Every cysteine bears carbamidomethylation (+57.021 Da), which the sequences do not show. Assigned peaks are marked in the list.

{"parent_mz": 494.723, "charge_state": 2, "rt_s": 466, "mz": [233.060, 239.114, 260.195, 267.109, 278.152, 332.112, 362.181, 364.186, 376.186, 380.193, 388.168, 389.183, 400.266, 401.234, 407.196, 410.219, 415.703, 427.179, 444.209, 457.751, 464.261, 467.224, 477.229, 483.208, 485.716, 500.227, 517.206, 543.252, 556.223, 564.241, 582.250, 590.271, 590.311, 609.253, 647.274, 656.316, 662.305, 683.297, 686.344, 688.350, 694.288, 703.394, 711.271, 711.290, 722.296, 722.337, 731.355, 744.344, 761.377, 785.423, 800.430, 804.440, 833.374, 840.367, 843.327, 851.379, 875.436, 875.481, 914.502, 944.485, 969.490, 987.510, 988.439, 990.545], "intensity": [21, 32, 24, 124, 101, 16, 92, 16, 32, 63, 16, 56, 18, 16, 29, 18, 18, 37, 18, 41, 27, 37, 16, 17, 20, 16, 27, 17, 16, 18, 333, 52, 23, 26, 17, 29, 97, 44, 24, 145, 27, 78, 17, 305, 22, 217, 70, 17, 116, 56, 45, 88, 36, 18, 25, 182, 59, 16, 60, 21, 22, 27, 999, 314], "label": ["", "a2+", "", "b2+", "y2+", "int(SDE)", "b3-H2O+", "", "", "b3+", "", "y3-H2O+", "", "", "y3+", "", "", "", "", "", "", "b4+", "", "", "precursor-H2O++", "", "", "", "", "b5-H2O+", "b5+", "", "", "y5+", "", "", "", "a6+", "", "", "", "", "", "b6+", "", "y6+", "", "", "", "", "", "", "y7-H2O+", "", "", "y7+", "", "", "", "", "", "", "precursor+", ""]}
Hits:
1) HELSDEMK: 99%
Elemental formula: C40H65N11O16S | Intensity explained: 59% | Bonds covered: 6 of 7 | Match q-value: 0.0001 | Organism: Saccharomyces cerevisiae | Measured neutral mass: 987.431 Da

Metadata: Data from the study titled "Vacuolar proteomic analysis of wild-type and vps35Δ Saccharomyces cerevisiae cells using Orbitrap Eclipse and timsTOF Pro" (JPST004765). Origin (species): Saccharomyces cerevisiae. Sample details: strain: BY4741; material: isolated vacuoles; genotype: vps35 deletion; time: stationary phase. The digest was prepared with trypsin.